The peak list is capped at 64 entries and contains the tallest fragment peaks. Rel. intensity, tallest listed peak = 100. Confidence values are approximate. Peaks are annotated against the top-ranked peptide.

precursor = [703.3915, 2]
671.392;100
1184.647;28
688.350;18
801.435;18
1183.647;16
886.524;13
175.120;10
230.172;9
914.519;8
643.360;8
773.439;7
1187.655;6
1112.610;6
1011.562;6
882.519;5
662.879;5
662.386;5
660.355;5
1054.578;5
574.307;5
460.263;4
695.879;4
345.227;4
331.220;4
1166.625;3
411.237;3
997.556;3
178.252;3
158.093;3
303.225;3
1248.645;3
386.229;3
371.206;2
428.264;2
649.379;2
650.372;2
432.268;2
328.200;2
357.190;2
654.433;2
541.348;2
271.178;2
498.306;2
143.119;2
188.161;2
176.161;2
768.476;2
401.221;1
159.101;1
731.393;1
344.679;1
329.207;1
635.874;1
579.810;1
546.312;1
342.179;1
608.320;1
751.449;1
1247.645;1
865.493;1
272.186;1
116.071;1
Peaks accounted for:
precursor-CH4SO(2+): 671.39
b4: 688.35
b5: 801.44
a6: 886.52
y1: 175.12
cleaved tag: 230.17
b6: 914.52
a5: 773.44
y9-CH4SO: 1011.56
y8-CH4SO: 882.52
a4: 660.36
b8-CH4SO: 1054.58
b3: 574.31
b2: 460.26
y3: 345.23
b1: 331.22
b7-CH4SO: 997.56
y1-NH3: 158.09
a1: 303.23
y4-CH4SO: 428.26
a2: 432.27
y3-NH3: 328.20
y6-CH4SO: 654.43
y5-CH4SO: 541.35
y2-NH3: 271.18
y7-CH4SO: 768.48
a3: 546.31
int. NNL: 342.18
Top candidate: (+229.16)-TENNLIM(+15.99)GIR
Reliability: firm
Theoretical neutral mass: 1404.7598 Da
Precursor error: +6.2 ppm
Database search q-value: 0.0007
From protein: Glutamine amidotransferase of anthranilate synthase (Dhaf_4376, B8FVH9)
Species: Desulfitobacterium hafniense
Stretches of unproven order: G8-I9

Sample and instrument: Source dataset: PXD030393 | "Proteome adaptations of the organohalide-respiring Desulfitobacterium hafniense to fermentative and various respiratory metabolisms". Source organism: Desulfitobacterium hafniense DCB-2. Sample details: strain: DCB-2; material: cells; extract: OFF-Gel peptide fraction; fraction: 08. Digest: trypsin. Fragmentation by HCD; spectra measured on Orbitrap Fusion Lumos.